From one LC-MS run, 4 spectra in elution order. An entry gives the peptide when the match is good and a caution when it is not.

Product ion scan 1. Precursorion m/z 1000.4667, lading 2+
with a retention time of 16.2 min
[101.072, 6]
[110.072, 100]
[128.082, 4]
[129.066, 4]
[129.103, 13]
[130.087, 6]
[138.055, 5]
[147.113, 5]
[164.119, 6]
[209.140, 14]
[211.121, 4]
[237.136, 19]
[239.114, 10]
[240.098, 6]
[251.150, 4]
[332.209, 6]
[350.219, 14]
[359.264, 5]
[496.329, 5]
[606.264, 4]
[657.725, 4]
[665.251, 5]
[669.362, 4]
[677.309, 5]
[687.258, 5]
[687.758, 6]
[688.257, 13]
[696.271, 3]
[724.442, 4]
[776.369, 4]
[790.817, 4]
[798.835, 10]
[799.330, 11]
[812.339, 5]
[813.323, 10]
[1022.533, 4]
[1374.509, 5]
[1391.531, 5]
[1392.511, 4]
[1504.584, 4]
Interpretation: unknown

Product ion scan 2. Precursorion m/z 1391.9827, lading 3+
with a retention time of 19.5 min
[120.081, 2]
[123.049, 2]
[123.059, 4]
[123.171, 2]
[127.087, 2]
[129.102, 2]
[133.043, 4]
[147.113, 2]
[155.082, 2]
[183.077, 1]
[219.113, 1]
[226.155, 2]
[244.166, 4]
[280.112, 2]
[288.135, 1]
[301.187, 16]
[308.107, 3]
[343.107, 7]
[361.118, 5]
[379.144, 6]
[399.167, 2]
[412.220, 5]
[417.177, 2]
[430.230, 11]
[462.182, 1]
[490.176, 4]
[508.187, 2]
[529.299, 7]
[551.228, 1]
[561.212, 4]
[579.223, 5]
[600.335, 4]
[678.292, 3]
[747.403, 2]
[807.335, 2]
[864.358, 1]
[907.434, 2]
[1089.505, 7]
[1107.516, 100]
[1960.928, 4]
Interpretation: not identified

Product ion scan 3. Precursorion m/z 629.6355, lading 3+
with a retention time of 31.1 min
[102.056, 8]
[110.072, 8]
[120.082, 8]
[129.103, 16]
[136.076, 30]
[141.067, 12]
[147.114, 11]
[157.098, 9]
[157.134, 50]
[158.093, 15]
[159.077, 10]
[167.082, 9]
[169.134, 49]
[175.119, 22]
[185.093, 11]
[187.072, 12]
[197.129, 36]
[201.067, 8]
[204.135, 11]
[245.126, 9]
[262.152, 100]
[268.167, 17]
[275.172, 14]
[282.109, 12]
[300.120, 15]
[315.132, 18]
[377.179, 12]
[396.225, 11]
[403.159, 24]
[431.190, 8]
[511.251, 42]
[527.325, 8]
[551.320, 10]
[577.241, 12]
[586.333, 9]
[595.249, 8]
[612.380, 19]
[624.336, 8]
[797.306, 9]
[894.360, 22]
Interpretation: not identified

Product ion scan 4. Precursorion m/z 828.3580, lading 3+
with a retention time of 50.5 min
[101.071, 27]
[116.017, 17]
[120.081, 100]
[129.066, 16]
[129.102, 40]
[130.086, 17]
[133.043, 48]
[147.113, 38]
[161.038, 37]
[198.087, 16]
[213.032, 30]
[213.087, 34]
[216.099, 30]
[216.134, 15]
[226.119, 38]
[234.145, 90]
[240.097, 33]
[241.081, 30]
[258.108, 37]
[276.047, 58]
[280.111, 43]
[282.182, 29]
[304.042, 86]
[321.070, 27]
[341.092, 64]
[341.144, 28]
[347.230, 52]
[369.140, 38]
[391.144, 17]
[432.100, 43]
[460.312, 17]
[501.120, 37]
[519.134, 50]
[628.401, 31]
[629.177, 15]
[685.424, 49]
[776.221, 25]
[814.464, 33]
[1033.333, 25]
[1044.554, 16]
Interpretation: not identified

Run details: Origin (species): Homo sapiens. Protease for the digest: trypsin. Tandem mass spectra were obtained on Q Exactive by means of HCD fragmentation.